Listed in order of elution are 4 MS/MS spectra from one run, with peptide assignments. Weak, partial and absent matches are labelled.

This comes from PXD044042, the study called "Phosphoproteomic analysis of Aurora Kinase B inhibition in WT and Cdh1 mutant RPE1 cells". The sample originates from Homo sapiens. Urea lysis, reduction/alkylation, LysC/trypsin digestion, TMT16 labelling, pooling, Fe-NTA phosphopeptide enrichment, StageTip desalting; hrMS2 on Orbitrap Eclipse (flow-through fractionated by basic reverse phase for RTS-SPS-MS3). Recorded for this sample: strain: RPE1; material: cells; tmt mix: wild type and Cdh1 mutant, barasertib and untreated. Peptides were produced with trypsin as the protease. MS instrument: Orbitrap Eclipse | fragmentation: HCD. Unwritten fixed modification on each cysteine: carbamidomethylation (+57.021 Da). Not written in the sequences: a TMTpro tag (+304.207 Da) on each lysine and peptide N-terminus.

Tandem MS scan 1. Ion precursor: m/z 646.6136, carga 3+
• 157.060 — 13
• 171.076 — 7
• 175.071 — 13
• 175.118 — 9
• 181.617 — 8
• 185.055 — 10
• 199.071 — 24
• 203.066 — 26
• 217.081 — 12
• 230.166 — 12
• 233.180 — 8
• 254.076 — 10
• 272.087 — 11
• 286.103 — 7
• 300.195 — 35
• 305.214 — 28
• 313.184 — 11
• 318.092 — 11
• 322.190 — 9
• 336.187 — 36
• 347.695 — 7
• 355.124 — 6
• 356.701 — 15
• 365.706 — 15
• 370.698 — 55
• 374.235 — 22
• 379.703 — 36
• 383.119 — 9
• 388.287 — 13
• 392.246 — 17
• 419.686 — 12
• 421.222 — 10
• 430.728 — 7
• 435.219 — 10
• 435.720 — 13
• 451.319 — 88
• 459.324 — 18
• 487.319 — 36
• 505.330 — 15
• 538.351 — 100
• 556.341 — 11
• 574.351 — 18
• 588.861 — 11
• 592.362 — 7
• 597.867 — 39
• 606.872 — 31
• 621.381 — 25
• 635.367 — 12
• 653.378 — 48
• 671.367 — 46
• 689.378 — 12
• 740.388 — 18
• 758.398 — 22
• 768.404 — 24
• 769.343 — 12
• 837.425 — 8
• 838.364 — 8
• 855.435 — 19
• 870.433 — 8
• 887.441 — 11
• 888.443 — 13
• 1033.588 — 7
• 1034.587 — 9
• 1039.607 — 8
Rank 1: SLS[+79.9663]DS[+79.9663]ESDDSK (85%) or SLSDS[+79.9663]ES[+79.9663]DDSK (10%)
Peak identities, taking the likeliest candidate:
• 157.060 — 13 <?>
• 171.076 — 7 <?>
• 175.071 — 13 <?>
• 175.118 — 9 <?>
• 181.617 — 8 <?>
• 185.055 — 10 <?>
• 199.071 — 24 <?>
• 203.066 — 26 <?>
• 217.081 — 12 <?>
• 230.166 — 12 <?>
• 233.180 — 8 <?>
• 254.076 — 10 <?>
• 272.087 — 11 <?>
• 286.103 — 7 <?>
• 300.195 — 35 <?>
• 305.214 — 28 <tag ion>
• 313.184 — 11 <?>
• 318.092 — 11 <SDD internal>
• 322.190 — 9 <?>
• 336.187 — 36 <?>
• 347.695 — 7 <?>
• 355.124 — 6 <?>
• 356.701 — 15 <?>
• 365.706 — 15 <?>
• 370.698 — 55 <?>
• 374.235 — 22 <?>
• 379.703 — 36 <?>
• 383.119 — 9 <?>
• 388.287 — 13 <?>
• 392.246 — 17 <b1>
• 419.686 — 12 <?>
• 421.222 — 10 <?>
• 430.728 — 7 <?>
• 435.219 — 10 <?>
• 435.720 — 13 <?>
• 451.319 — 88 <y1>
• 459.324 — 18 <?>
• 487.319 — 36 <b2-H2O>
• 505.330 — 15 <b2>
• 538.351 — 100 <y2>
• 556.341 — 11 <?>
• 574.351 — 18 <b3-H3PO4>
• 588.861 — 11 <?>
• 592.362 — 7 <?>
• 597.867 — 39 <?>
• 606.872 — 31 <?>
• 621.381 — 25 <?>
• 635.367 — 12 <y3-H2O>
• 653.378 — 48 <y3>
• 671.367 — 46 <?>
• 689.378 — 12 <b4-H3PO4>
• 740.388 — 18 <?>
• 758.398 — 22 <?>
• 768.404 — 24 <y4>
• 769.343 — 12 <b4-H2O>
• 837.425 — 8 <y5-H2O>
• 838.364 — 8 <?>
• 855.435 — 19 <y5>
• 870.433 — 8 <?>
• 887.441 — 11 <?>
• 888.443 — 13 <?>
• 1033.588 — 7 <?>
• 1034.587 — 9 <?>
• 1039.607 — 8 <?>

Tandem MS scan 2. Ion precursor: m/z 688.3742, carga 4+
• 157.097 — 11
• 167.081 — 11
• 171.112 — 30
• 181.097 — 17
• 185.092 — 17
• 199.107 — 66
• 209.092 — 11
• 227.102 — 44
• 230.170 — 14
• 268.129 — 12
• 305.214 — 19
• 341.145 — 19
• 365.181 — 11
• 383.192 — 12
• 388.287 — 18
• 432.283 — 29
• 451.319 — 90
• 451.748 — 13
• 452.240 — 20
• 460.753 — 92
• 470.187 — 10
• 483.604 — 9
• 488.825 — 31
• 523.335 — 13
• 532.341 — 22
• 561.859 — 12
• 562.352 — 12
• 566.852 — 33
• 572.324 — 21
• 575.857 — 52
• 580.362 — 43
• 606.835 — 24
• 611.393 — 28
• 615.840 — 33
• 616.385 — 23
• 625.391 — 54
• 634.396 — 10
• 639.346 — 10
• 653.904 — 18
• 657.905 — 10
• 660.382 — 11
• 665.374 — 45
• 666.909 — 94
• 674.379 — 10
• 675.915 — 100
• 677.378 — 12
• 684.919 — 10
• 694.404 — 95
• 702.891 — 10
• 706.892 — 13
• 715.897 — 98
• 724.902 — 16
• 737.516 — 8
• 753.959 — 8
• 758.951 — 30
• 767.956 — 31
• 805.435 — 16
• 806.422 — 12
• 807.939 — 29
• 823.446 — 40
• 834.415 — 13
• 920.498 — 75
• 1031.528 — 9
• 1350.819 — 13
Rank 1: KGS[+79.9663]LSSVTPSPTPENEK (99%)
Peak identities:
• 157.097 — 11 <PS-CO internal>
• 167.081 — 11 <PS-H2O internal>
• 171.112 — 30 <TP-CO internal>
• 181.097 — 17 <TP-H2O internal>
• 185.092 — 17 <PS internal>
• 199.107 — 66 <TP internal>
• 209.092 — 11 <PE-H2O internal>
• 227.102 — 44 <PE internal>
• 230.170 — 14 <?>
• 268.129 — 12 <?>
• 305.214 — 19 <tag ion>
• 341.145 — 19 <PEN internal>
• 365.181 — 11 <?>
• 383.192 — 12 <TPSP internal>
• 388.287 — 18 <?>
• 432.283 — 29 <b3-H3PO4++>
• 451.319 — 90 <y1>
• 451.748 — 13 <y5-H2O++>
• 452.240 — 20 <y5-NH3++>
• 460.753 — 92 <y5++>
• 470.187 — 10 <PENE internal>
• 483.604 — 9 <?>
• 488.825 — 31 <b4-H3PO4++>
• 523.335 — 13 <?>
• 532.341 — 22 <b5-H3PO4++>
• 561.859 — 12 <?>
• 562.352 — 12 <y2-H2O>
• 566.852 — 33 <?>
• 572.324 — 21 <b5-H2O++>
• 575.857 — 52 <b6-H3PO4++>
• 580.362 — 43 <y2>
• 606.835 — 24 <?>
• 611.393 — 28 <?>
• 615.840 — 33 <b6-H2O++>
• 616.385 — 23 <?>
• 625.391 — 54 <b7-H3PO4++>
• 634.396 — 10 <?>
• 639.346 — 10 <?>
• 653.904 — 18 <?>
• 657.905 — 10 <?>
• 660.382 — 11 <?>
• 665.374 — 45 <b7-H2O++>
• 666.909 — 94 <?>
• 674.379 — 10 <b7++>
• 675.915 — 100 <b8-H3PO4++>
• 677.378 — 12 <y3-NH3>
• 684.919 — 10 <?>
• 694.404 — 95 <y3>
• 702.891 — 10 <?>
• 706.892 — 13 <?>
• 715.897 — 98 <b8-H2O++>
• 724.902 — 16 <b8++>
• 737.516 — 8 <b1>
• 753.959 — 8 <?>
• 758.951 — 30 <?>
• 767.956 — 31 <b10-H3PO4++>
• 805.435 — 16 <y4-H2O>
• 806.422 — 12 <y4-NH3>
• 807.939 — 29 <b10-H2O++>
• 823.446 — 40 <y4>
• 834.415 — 13 <?>
• 920.498 — 75 <y5>
• 1031.528 — 9 <?>
• 1350.819 — 13 <b8-H3PO4>

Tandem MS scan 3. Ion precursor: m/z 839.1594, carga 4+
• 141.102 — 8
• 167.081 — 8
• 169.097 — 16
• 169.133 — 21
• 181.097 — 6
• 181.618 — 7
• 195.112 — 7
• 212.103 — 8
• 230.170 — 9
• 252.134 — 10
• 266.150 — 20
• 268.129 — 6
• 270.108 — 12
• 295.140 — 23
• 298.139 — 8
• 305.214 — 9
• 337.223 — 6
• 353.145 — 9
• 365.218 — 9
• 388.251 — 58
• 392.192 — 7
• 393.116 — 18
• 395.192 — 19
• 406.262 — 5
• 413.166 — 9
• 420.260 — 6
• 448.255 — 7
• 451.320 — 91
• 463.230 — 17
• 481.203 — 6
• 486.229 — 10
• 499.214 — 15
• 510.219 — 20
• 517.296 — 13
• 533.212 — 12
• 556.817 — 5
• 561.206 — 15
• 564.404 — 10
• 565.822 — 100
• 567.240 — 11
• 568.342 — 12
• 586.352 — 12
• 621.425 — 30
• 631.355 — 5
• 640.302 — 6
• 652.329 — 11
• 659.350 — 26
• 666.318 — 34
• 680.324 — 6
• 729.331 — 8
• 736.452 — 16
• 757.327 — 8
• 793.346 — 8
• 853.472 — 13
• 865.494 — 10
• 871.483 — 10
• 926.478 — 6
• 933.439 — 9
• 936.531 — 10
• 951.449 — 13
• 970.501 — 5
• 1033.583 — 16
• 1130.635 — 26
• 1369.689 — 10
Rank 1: T[+79.9663]PTPSTPGDTQPNT[+79.9663]PAPVPPAEDGIK (75%) or TPT[+79.9663]PSTPGDTQPNT[+79.9663]PAPVPPAEDGIK (5%)
Peak identities, taking the likeliest candidate:
• 141.102 — 8 <PA-CO internal>
• 167.081 — 8 <?>
• 169.097 — 16 <PA internal>
• 169.133 — 21 <?>
• 181.097 — 6 <?>
• 181.618 — 7 <?>
• 195.112 — 7 <PP internal>
• 212.103 — 8 <PN internal>
• 230.170 — 9 <?>
• 252.134 — 10 <?>
• 266.150 — 20 <PAP internal>
• 268.129 — 6 <?>
• 270.108 — 12 <PGD internal>
• 295.140 — 23 <?>
• 298.139 — 8 <PAE internal>
• 305.214 — 9 <tag ion>
• 337.223 — 6 <?>
• 353.145 — 9 <?>
• 365.218 — 9 <PAPV internal>
• 388.251 — 58 <?>
• 392.192 — 7 <?>
• 393.116 — 18 <PNT[+79.9663] internal>
• 395.192 — 19 <PPAE internal>
• 406.262 — 5 <?>
• 413.166 — 9 <PAED internal>
• 420.260 — 6 <?>
• 448.255 — 7 <?>
• 451.320 — 91 <y1>
• 463.230 — 17 <?>
• 481.203 — 6 <?>
• 486.229 — 10 <b1>
• 499.214 — 15 <PGDTQ internal>
• 510.219 — 20 <PPAED internal>
• 517.296 — 13 <y7++>
• 533.212 — 12 <?>
• 556.817 — 5 <y8-H2O++>
• 561.206 — 15 <PNT[+79.9663]PA internal>
• 564.404 — 10 <y2>
• 565.822 — 100 <y8++>
• 567.240 — 11 <PPAEDG internal>
• 568.342 — 12 <?>
• 586.352 — 12 <b3-H3PO4>
• 621.425 — 30 <y3>
• 631.355 — 5 <?>
• 640.302 — 6 <?>
• 652.329 — 11 <?>
• 659.350 — 26 <?>
• 666.318 — 34 <b3-H2O>
• 680.324 — 6 <?>
• 729.331 — 8 <?>
• 736.452 — 16 <y4>
• 757.327 — 8 <?>
• 793.346 — 8 <?>
• 853.472 — 13 <?>
• 865.494 — 10 <y5>
• 871.483 — 10 <b6-H3PO4>
• 926.478 — 6 <?>
• 933.439 — 9 <?>
• 936.531 — 10 <y6>
• 951.449 — 13 <b6-H2O>
• 970.501 — 5 <?>
• 1033.583 — 16 <y7>
• 1130.635 — 26 <y8>
• 1369.689 — 10 <b11-H3PO4>

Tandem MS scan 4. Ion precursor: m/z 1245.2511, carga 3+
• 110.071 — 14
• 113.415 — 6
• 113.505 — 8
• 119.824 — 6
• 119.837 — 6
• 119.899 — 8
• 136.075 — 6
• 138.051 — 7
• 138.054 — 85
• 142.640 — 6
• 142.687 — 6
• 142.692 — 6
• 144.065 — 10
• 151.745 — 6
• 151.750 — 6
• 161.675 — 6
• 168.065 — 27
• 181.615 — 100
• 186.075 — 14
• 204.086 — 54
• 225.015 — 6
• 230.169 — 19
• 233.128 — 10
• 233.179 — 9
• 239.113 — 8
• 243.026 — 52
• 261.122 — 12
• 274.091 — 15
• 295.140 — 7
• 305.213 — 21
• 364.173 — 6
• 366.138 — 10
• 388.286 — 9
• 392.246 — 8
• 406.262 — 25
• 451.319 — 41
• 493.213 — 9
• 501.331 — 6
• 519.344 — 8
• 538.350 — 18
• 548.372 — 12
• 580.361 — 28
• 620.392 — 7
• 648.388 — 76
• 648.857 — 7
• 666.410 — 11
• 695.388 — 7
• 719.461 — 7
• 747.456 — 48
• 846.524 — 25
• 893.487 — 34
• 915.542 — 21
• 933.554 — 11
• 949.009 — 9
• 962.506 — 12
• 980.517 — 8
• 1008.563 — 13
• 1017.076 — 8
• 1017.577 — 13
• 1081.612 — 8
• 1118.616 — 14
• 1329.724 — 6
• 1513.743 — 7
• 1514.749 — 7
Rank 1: TLEVVSPSQSVTGSAGHT[+79.9663]PYYQS[+79.9663]PTDEK (20%) or TLEVVSPS[+79.9663]QSVTGSAGHTPYYQS[+79.9663]PTDEK (15%) or TLEVVSPS[+79.9663]QSVTGSAGHT[+79.9663]PYYQSPTDEK (10%) or TLEVVS[+79.9663]PSQSVTGSAGHTPYYQS[+79.9663]PTDEK (5%)
Peak identities, taking the likeliest candidate:
• 110.071 — 14 <imm H>
• 113.415 — 6 <?>
• 113.505 — 8 <?>
• 119.824 — 6 <?>
• 119.837 — 6 <?>
• 119.899 — 8 <?>
• 136.075 — 6 <imm Y>
• 138.051 — 7 <?>
• 138.054 — 85 <?>
• 142.640 — 6 <?>
• 142.687 — 6 <?>
• 142.692 — 6 <?>
• 144.065 — 10 <?>
• 151.745 — 6 <?>
• 151.750 — 6 <?>
• 161.675 — 6 <?>
• 168.065 — 27 <?>
• 181.615 — 100 <?>
• 186.075 — 14 <?>
• 204.086 — 54 <?>
• 225.015 — 6 <?>
• 230.169 — 19 <?>
• 233.128 — 10 <?>
• 233.179 — 9 <?>
• 239.113 — 8 <?>
• 243.026 — 52 <?>
• 261.122 — 12 <?>
• 274.091 — 15 <?>
• 295.140 — 7 <?>
• 305.213 — 21 <tag ion>
• 364.173 — 6 <?>
• 366.138 — 10 <?>
• 388.286 — 9 <?>
• 392.246 — 8 <?>
• 406.262 — 25 <b1>
• 451.319 — 41 <y1>
• 493.213 — 9 <?>
• 501.331 — 6 <b2-H2O>
• 519.344 — 8 <b2>
• 538.350 — 18 <?>
• 548.372 — 12 <?>
• 580.361 — 28 <y2>
• 620.392 — 7 <a3>
• 648.388 — 76 <b3>
• 648.857 — 7 <?>
• 666.410 — 11 <?>
• 695.388 — 7 <y3>
• 719.461 — 7 <a4>
• 747.456 — 48 <b4>
• 846.524 — 25 <b5>
• 893.487 — 34 <y5>
• 915.542 — 21 <b6-H2O>
• 933.554 — 11 <b6>
• 949.009 — 9 <?>
• 962.506 — 12 <y6-H3PO4>
• 980.517 — 8 <?>
• 1008.563 — 13 <?>
• 1017.076 — 8 <?>
• 1017.577 — 13 <?>
• 1081.612 — 8 <?>
• 1118.616 — 14 <?>
• 1329.724 — 6 <?>
• 1513.743 — 7 <y10-H3PO4>
• 1514.749 — 7 <y10-H3PO4 iso1>